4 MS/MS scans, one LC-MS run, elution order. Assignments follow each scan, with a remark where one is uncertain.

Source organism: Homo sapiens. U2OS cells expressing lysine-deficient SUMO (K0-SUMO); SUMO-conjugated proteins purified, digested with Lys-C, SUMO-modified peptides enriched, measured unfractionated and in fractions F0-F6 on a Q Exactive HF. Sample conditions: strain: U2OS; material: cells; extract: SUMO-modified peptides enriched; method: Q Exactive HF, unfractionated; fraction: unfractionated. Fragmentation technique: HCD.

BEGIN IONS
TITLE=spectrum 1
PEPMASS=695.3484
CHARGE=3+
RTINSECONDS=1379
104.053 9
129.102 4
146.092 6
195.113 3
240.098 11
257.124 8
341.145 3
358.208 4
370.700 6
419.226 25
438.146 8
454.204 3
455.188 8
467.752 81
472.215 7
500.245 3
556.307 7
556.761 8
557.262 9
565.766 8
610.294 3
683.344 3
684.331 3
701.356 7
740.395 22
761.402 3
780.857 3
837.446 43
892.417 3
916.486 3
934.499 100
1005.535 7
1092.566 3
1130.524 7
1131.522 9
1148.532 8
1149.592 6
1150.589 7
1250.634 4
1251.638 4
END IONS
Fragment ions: {"358.208": "y3 +PNK", "556.307": "y5 +PT", "740.395": "y7 +PS", "370.700": "y7++", "837.446": "y8 +P", "419.226": "y8++", "934.499": "y9 +P", "467.752": "y9++", "1005.535": "y10 +A", "1092.566": "y11 +S", "1149.592": "y12 +G", "1250.634": "y13 +T", "129.102": "y1-H2O", "916.486": "y9-H2O", "557.262": "b5-H2O", "195.113": "int(PP)", "104.053": "imm(M)", "1150.589": "y12 M+1", "1251.638": "y13 M+1"}
Candidate: Q[Deamidated]TSRTKMTGSAPPPSPTPNK
Estimated confidence: possible
Runners-up: QTSRTKMTGSAPPPSPTPNK via the M+1 peak - unlikely
From protein: Zinc finger MYM-type protein 2 (ZMYM2, Q9UBW7); Protein positions: 824-843

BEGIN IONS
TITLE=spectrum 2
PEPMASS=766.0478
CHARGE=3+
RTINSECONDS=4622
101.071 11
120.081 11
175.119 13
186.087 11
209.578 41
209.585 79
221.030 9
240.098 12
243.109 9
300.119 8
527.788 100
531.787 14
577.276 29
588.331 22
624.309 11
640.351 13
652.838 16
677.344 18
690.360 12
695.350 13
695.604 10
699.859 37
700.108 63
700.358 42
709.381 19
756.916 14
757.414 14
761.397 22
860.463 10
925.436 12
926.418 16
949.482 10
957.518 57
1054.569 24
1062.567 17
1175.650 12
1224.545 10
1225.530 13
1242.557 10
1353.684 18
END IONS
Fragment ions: {"175.119": "y1 +R", "577.276": "y5", "690.360": "y6 +L", "761.397": "y7 +A", "860.463": "y8 +V", "957.518": "y9 +P", "1054.569": "y10 +P", "527.788": "y10++", "1353.684": "y13 +PDS", "677.344": "y13++", "1242.557": "b11", "1224.545": "b11-H2O", "1225.530": "b11-NH3", "300.119": "int(PDS)"}
Candidate: [Acetyl]-DDAKVKDEPDSPPVALGMVDR
Estimated confidence: probable
Error: +7.1 ppm; From protein: Sterol regulatory element-binding protein 2 (SREBF2, Q12772); Protein positions: 459-479

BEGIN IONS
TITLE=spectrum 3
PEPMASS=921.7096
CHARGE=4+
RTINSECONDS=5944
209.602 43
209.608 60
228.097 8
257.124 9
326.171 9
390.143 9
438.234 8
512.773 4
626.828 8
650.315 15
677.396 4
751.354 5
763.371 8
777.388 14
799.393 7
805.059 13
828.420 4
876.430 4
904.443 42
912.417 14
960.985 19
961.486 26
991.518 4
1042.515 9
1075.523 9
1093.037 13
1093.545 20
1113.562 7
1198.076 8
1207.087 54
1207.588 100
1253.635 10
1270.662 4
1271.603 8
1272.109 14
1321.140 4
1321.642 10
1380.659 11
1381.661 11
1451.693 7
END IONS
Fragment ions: {"438.234": "y3 +YQK", "650.315": "y5 +PD", "904.443": "y16++", "960.985": "y17++ +L", "1042.515": "y18++ +Y", "1093.037": "y19++ +T", "1207.087": "y21++ +PM", "805.059": "y21+++", "1271.603": "y22++ +E", "1321.140": "y23++ +V", "1198.076": "y21-H2O++", "326.171": "int(VEP)", "961.486": "y17++ M+1", "1093.545": "y19++ M+1", "1207.588": "y21++ M+1", "1272.109": "y22++ M+1", "1321.642": "y23++ M+1"}
Candidate: [Carbamyl]-TEAKITEVKVEPMTYLGSSQNEVLNTKPDYQK
Estimated confidence: probable
Error: -8.3 ppm; From protein: Kinetochore-associated protein DSN1 homolog (DSN1, Q9H410); Protein positions: 245-276

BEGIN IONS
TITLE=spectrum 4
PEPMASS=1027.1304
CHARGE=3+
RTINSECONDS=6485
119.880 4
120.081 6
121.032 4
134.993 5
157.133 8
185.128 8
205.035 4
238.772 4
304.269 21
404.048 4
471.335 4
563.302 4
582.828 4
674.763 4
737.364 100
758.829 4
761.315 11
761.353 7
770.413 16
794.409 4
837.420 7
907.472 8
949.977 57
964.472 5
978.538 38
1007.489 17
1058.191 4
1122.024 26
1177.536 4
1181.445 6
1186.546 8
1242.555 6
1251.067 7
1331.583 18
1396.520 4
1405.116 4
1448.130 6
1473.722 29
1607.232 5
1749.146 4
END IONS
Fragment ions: {"770.413": "y6", "907.472": "y7 +H", "1473.722": "y12", "737.364": "y12++", "837.420": "y14++ +SL", "949.977": "y16++ +PQ", "1007.489": "y17++ +D", "1122.024": "y19++ +ND", "1186.546": "y20++ +E", "1251.067": "y21++ +E", "1448.130": "y24++ +SFC[Carbamidomethyl]", "185.128": "b2 +AL", "1181.445": "b10", "1177.536": "y20-H2O++", "1242.555": "y21-NH3++", "157.133": "a2", "120.081": "imm(F)"}
Candidate: ALSFC[Carbamidomethyl]EENDDPQSLPGPWEHPIQQER
Estimated confidence: probable
Error: -2.7 ppm; From protein: Bromodomain-containing protein 8 (BRD8, Q9H0E9); Protein positions: 442-467